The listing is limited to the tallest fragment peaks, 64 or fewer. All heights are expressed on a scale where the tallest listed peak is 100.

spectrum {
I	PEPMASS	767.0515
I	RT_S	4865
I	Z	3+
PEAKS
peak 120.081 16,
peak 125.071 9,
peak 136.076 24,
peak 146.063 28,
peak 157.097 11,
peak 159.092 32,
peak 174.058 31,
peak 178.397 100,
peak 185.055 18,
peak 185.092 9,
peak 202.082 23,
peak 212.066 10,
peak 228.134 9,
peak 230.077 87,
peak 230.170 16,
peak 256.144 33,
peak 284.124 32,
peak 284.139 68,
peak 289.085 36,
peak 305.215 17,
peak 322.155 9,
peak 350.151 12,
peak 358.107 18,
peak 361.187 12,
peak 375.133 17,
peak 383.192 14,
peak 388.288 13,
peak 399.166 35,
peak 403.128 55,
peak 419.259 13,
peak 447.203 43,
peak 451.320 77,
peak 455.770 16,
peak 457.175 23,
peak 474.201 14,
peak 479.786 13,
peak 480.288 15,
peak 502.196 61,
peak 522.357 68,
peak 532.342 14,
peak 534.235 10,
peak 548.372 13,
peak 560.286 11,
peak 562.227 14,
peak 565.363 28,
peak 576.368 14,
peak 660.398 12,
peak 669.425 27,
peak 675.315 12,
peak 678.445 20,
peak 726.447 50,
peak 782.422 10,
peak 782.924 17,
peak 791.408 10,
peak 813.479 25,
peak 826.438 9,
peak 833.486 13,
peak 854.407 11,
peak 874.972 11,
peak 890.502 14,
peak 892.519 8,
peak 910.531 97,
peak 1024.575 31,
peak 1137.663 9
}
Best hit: [Acetyl]-MDNVVDPWYINPSGFAK[TMTpro] [0.99]
Mods: acetylation on the N-terminus and a TMTpro tag on K17
Molecular formula: C100[13C]7H156N22[15N]2O30S
Calculated mass: 2298.1315 Da
Precursor mass error: +0.5 ppm
Bonds covered: 12 of 16
Organism: Saccharomyces cerevisiae
Neutral mass: 2298.133 Da
Peak annotations:
* 451.320 = y1
* 522.357 = y2
* 669.425 = y3
* 726.447 = y4
* 813.479 = y5
* 910.531 = y6
* 455.770 = y6++
* 1024.575 = y7
* 1137.663 = y8
* 174.058 = b1
* 289.085 = b2
* 403.128 = b3
* 502.196 = b4
* 892.519 = y6-H2O
* 146.063 = a1
* 375.133 = a3
* 474.201 = a4
* 157.097 = internal-PS-CO
* 185.092 = internal-PS
* 202.082 = internal-DN-CO
* 228.134 = internal-IN
* 230.077 = internal-DN
* 256.144 = internal-PW-CO
* 284.139 = internal-PW
* 322.155 = internal-WY-CO
* 350.151 = internal-WY
* 399.166 = internal-DPW
* 447.203 = internal-PWY
* 560.286 = internal-PWYI
* 562.227 = internal-DPWY
* 120.081 = Imm-F
* 136.076 = Imm-Y
* 159.092 = Imm-W
* 305.215 = cleaved tag

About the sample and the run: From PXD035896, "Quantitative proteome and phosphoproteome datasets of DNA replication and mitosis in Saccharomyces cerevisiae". Sample from Saccharomyces cerevisiae. The study profiles proteome and phosphoproteome changes during S-phase progression and mitotic arrest in budding yeast. Triplicate cultures were synchronized in G1 with alpha factor and released into fresh medium (harvested at 30 and 40 min, early and late S-phase) or into nocodazole (harvested at 90 min, mitotic arrest). Samples were multiplexed with TMT isobaric tags. Recorded for this sample: strain: W303; material: cells; genotype: wild type; medium: YEPD (yeast extract, peptone, glucose); method: TMT isobaric labelling. Enzymatic digestion was performed using trypsin. The fragments were produced by HCD.